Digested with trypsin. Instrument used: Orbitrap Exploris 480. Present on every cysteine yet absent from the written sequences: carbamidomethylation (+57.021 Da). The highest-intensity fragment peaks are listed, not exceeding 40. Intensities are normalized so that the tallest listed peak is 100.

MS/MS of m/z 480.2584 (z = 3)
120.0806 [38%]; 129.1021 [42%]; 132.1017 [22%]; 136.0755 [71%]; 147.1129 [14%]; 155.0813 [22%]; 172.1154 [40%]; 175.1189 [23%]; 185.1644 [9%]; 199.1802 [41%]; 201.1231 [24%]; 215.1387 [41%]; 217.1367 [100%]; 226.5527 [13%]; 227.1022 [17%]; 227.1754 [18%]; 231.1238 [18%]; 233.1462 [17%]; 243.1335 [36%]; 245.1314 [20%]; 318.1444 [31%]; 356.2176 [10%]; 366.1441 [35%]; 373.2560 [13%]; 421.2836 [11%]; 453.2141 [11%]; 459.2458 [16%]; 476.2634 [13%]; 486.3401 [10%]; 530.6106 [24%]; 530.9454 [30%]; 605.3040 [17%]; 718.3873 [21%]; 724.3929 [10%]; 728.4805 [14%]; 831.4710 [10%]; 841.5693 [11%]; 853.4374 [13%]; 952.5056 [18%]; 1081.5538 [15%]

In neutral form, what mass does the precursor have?
1437.753 Da, where the mass equals 3 times (m/z − 1.00728).

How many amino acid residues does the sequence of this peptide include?
The peptide has 12 residues.

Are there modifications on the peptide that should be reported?
No modification to report.

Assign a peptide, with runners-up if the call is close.
- MLLEVEKHPETL | very strong, 99%

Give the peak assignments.
* 132.10 = y1
* 233.15 = y2
* 459.25 = y4
* 724.39 = y6
* 853.44 = y7
* 952.51 = y8
* 1081.55 = y9
* 245.13 = b2
* 215.14 = y2-H2O
* 217.14 = a2
* 356.22 = LLE internal